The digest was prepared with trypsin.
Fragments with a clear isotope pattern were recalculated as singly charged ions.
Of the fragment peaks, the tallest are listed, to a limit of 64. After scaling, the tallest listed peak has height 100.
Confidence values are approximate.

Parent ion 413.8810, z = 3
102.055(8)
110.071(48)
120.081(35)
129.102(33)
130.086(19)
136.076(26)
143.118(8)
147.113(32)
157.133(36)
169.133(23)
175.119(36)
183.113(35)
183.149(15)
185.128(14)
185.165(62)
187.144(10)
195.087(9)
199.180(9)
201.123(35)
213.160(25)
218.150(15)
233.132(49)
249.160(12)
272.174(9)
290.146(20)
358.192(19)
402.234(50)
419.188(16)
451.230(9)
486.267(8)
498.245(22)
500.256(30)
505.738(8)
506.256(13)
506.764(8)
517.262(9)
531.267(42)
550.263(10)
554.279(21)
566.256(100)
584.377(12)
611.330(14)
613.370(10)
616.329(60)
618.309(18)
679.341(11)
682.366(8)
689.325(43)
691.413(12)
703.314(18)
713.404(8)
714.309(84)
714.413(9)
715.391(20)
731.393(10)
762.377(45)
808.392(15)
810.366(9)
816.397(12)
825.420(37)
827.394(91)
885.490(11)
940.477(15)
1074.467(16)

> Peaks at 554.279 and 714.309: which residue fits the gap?
That is a gap of 160.030, so it matches cysteine (C) with carbamidomethylation (residue mass 160.031).

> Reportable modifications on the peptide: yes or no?
Yes, it has carbamidomethylation on C6.

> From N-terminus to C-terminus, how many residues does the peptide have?
Peptide length = 10 residues.

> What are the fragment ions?
y1 (175.119); y4 (554.279); y5 (714.309); y6 (827.394); y7 (940.477); y8 2+ (506.256); y6-NH3 (810.366); a1 (102.055); a2 (201.123); imm(H) (110.071)

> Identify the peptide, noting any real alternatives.
  EVAIIC[+57.0215]NHQR: 0.99

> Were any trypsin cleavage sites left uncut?
None present.

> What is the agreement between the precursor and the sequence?
From the calculated m/z, 413.8803, an error of +1.8 ppm follows.